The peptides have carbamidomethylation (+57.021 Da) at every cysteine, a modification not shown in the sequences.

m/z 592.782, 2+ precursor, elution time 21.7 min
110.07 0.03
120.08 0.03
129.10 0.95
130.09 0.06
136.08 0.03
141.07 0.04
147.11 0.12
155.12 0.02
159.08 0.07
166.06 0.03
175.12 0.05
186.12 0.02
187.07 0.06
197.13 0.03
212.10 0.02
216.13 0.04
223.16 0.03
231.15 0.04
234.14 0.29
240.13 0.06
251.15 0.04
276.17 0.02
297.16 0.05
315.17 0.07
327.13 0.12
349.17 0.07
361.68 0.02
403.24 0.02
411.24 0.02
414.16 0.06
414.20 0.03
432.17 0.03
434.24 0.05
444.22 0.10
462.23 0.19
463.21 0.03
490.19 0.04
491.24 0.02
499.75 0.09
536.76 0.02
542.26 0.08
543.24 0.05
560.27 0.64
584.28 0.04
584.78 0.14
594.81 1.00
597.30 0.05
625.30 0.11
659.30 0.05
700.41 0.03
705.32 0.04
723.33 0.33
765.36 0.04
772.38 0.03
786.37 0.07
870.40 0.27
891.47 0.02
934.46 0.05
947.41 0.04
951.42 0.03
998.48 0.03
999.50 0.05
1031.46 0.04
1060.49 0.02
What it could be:
* GEKFYPNDSK	99%
Mods: none
Chemical formula: C53H77N13O18
Monoisotopic mass: 1183.5510 Da
Bond coverage: 8 of 9
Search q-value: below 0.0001
Precursor neutral mass: 1183.549 Da
Assignments:
- 120.08: immonium F
- 129.10: y1-H2O
- 130.09: y1-NH3
- 136.08: immonium Y
- 147.11: y1
- 159.08: a2
- 187.07: b2
- 212.10: internal PN
- 216.13: y2-H2O
- 234.14: y2
- 276.17: internal KF
- 297.16: b3-H2O
- 315.17: b3
- 327.13: internal PND
- 349.17: y3
- 361.68: b6++
- 414.16: internal PNDS
- 434.24: a4
- 444.22: b4-H2O
- 462.23: b4
- 490.19: internal YPND
- 491.24: y8-NH3++
- 499.75: y8++
- 542.26: y5-H2O
- 543.24: y5-NH3
- 560.27: y5
- 597.30: a5
- 625.30: b5
- 705.32: b6-NH3
- 723.33: y6
- 870.40: y7
- 951.42: b8

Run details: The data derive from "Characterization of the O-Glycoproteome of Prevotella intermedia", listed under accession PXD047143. The analysed material came from Prevotella intermedia ATCC 25611 = DSM 20706. The sample: strain: ATCC 25611. The peptides result from digestion with trypsin. The spectra were recorded on Orbitrap Fusion Lumos.